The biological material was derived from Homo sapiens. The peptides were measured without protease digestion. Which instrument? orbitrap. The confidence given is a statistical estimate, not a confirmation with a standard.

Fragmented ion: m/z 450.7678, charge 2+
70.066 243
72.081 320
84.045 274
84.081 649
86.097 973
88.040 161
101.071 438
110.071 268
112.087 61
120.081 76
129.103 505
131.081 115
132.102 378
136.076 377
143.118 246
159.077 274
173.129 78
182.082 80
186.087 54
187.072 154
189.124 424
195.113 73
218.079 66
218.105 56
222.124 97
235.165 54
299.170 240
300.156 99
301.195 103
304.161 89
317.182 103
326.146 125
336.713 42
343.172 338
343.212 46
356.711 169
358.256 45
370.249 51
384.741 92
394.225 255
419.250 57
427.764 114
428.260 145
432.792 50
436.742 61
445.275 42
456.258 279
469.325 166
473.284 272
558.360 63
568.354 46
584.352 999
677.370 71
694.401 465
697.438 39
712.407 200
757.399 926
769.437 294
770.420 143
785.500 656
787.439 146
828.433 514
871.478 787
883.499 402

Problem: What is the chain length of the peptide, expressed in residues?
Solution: Peptide length = 8 residues.

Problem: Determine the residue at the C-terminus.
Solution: L/I = leucine or isoleucine.

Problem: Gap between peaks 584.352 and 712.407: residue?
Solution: Gap: 128.055 | Match: glutamine (Q) | Residue mass: 128.059

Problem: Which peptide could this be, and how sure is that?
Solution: DARIKQGL
Reliability: 0.99

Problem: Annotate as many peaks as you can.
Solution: imm. Q-NH3 (84.045), imm. K-NH3 (84.081), imm. L/I (86.097), a1 (88.040), imm. Q (101.071), imm. R-NH3 (112.087), y1 (132.102), a2 (159.077), int QG (186.087), b2 (187.072), y2 (189.124), y3-H2O (299.170), y3-NH3 (300.156), y3 (317.182), b3-NH3 (326.146), b3 (343.172), b6++ (356.711), y7-NH3++ (384.741), a4 (428.260), y4 (445.275), b4 (456.258), int ARIK (469.325), y5 (558.360), b5 (584.352), b6-H2O (694.401), y6-NH3 (697.438), b6 (712.407), b7 (769.437), y7 (785.500)

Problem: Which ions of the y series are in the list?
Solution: y1, y2, y3, y4, y5 and y7.

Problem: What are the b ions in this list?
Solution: b2, b3, b4, b5, b6 and b7.

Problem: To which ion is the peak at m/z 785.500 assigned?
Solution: mz=785.500; ion=y7; description=the last 7 residues (ARIKQGL), charge 1+

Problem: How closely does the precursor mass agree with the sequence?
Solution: Theory gives m/z 450.7667; the error is then +2.4 ppm.